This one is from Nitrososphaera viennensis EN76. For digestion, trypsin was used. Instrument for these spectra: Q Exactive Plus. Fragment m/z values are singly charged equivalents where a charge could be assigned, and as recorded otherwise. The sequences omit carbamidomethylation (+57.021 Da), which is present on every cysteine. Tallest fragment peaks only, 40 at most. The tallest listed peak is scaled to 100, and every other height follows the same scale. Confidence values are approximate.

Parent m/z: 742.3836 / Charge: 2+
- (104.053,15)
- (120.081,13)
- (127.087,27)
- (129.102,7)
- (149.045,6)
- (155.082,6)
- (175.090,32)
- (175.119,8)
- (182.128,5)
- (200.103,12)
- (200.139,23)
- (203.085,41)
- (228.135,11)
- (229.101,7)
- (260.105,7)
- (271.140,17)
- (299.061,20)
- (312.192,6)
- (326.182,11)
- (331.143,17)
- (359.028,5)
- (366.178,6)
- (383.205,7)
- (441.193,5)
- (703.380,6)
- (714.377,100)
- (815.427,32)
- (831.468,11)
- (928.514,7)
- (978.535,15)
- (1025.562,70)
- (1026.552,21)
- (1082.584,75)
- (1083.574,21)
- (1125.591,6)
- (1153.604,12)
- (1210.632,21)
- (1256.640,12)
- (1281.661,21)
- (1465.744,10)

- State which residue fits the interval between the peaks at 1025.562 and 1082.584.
  A residue mass of 57.021, that of glycine (G), matches the observed gap of 57.022.

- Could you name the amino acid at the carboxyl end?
  It is arginine (R).

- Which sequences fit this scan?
  AMAGAGPLTPEELAR
Probability correct: 99%
Alternative assignments: none

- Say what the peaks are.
  104.053 [imm M] | 127.087 [int. GP-CO] | 155.082 [int. GP] | 175.090 [a2] | 175.119 [y1] | 200.103 [int. AGA] | 203.085 [b2] | 260.105 [int. MAG] | 312.192 [int. PLT] | 331.143 [b4] | 441.193 [b6-H2O] | 714.377 [y6] | 815.427 [y7] | 928.514 [y8] | 1025.562 [y9] | 1082.584 [y10] | 1210.632 [y12]

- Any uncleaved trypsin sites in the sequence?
  No, none.